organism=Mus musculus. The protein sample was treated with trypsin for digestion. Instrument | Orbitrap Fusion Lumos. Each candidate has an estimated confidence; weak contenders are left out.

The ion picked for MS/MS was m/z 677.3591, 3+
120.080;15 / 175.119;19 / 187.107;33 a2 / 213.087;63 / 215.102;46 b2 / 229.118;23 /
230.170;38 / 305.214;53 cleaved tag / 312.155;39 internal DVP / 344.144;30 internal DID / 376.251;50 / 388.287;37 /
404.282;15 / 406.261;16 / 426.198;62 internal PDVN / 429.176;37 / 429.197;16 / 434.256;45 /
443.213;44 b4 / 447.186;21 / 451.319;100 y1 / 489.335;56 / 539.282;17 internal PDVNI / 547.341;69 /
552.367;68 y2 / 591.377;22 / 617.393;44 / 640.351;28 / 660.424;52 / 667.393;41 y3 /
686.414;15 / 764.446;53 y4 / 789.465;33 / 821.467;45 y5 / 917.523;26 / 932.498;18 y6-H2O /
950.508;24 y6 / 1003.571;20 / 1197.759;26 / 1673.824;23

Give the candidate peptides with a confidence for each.
VDIDVPDVNIEGPDTK(+304.21) [0.99]